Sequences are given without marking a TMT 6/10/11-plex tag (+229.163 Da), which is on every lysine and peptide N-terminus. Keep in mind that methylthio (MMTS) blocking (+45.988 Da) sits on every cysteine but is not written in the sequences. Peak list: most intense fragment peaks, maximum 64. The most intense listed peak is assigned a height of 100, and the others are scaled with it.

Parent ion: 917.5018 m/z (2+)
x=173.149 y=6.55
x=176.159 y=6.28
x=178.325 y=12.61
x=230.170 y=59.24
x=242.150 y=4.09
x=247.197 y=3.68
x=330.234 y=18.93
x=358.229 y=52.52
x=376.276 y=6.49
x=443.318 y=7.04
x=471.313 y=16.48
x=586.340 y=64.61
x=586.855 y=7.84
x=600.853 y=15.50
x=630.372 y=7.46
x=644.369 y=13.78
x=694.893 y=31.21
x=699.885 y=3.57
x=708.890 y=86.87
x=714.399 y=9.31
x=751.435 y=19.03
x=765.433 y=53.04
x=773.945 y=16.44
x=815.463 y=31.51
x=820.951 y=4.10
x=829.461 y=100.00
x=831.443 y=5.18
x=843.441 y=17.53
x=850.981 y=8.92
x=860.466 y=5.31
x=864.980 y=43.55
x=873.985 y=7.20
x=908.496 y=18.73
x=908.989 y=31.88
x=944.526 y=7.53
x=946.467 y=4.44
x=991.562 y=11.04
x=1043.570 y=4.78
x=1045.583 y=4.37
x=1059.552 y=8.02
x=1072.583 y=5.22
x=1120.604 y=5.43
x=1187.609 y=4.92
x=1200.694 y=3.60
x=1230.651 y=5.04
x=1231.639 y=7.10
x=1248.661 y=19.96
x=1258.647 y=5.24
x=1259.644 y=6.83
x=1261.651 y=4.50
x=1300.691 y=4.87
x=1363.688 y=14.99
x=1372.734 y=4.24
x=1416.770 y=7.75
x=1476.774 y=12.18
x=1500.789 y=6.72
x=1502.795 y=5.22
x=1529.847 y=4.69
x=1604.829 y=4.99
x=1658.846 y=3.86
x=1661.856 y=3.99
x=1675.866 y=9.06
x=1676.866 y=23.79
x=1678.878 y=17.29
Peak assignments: 991.56 [y7], 1120.60 [y8 +E], 1248.66 [y9 +Q], 1363.69 [y10 +D], 1476.77 [y11 +I], 358.23 [b1 +Q], 471.31 [b2 +I], 586.34 [b3 +D], 714.40 [b4 +Q], 843.44 [b5 +E], 1200.69 [b6 +K], 600.85 [b6 2+], 644.37 [b7 2+ +S], 1416.77 [b8 +E], 708.89 [b8 2+], 1529.85 [b9 +L], 765.43 [b9 2+], 829.46 [b10 2+ +Q], 864.98 [b11 2+ +A], 1230.65 [y9-H2O], 1231.64 [y9-NH3], 699.89 [b8-H2O 2+], 820.95 [b10-NH3 2+], 330.23 [a1], 443.32 [a2], 908.50 [precursor-H2O 2+], 908.99 [precursor-NH3 2+], 242.15 [int LQ], 230.17 [cleaved tag]
Possible identities:
1) QIDQEKSELQAS 0.99
Modified residues: only the fixed ones
Matched intensity: 69%
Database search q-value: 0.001
Neutral mass: 1832.989 Da
Termini: one end was not made by the enzyme

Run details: The analysed material came from Mus musculus. Experimental condition: strain: C57BL/6J; material: quadriceps muscle; extract: TiO2 phosphopeptide enrichment (acetyl-lysine flow-through); sex: female; mixed groups: young, aged, aged + Corylin, pooled reference. Peptides were generated by digestion with trypsin. Which instrument? Orbitrap Fusion Lumos.